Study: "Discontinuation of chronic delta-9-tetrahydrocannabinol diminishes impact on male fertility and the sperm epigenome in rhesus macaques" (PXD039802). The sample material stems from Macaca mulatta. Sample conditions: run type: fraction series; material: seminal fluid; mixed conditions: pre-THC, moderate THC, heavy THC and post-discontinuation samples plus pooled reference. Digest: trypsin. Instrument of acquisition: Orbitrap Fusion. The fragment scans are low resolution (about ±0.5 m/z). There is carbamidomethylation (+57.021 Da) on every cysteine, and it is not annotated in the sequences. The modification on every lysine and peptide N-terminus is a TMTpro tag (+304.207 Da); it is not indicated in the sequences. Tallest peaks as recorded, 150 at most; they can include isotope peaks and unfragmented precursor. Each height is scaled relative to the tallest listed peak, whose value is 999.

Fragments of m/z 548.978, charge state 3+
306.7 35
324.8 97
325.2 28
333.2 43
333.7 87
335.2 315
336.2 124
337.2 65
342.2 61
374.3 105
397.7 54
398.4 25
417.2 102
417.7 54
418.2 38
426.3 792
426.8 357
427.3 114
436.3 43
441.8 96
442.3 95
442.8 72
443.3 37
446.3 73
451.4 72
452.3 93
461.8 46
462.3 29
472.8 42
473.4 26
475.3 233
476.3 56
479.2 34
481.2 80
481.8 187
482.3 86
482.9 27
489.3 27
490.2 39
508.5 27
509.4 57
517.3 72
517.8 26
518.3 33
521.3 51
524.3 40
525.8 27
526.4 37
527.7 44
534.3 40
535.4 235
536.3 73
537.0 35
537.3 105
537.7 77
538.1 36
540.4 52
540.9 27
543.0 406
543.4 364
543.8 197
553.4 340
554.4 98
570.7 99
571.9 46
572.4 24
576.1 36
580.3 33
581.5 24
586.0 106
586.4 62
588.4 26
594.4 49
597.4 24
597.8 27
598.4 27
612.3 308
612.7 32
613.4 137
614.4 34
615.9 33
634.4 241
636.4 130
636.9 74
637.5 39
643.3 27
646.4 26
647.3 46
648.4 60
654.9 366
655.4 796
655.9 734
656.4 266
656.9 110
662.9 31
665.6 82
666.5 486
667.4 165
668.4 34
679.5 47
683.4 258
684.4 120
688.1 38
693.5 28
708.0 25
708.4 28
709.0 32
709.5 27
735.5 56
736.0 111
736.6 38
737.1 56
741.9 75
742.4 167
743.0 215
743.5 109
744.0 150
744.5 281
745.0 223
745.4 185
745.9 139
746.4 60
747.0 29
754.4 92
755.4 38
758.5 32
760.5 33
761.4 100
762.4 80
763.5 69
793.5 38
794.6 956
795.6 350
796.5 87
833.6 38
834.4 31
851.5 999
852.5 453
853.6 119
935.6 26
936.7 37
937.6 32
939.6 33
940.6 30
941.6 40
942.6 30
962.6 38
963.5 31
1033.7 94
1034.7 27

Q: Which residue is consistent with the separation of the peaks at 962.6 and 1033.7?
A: The gap equals 71.1 and corresponds to alanine (A), which has a residue mass of 71.0.

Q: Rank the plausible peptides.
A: FTLQPAAHTGAAR
P(correct): 99%

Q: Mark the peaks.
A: 374.3 (y4); 475.3 (y5 +T); 612.3 (y6 +H); 683.4 (y7 +A); 754.4 (y8 +A); 851.5 (y9 +P); 426.3 (y9^2+); 452.3 (b1 +F); 553.4 (b2 +T); 666.5 (b3 +L); 794.6 (b4 +Q); 962.6 (b6 +PA); 1033.7 (b7 +A); 586.0 (b8^2+ +H); 636.4 (b9^2+ +T); 736.0 (b12^2+ +GAA); 535.4 (b2-H2O); 655.9 (b10-H2O^2+); 543.0 (prec-H2O^3+); 476.3 (y5 iso1); 536.3 (b2-H2O iso1); 554.4 (b2 iso1); 667.4 (b3 iso1); 684.4 (y7 iso1); 755.4 (y8 iso1); 795.6 (b4 iso1); 852.5 (y9 iso1); 1034.7 (b7 iso1)

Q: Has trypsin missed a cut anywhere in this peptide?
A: No missed cleavages.

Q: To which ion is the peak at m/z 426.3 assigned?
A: The peak at m/z 426.3 comes from y9^2+, that is, the last 9 residues (PAAHTGAAR), charge 2+.

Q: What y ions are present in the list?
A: y4, y5, y6, y7, y8 and y9.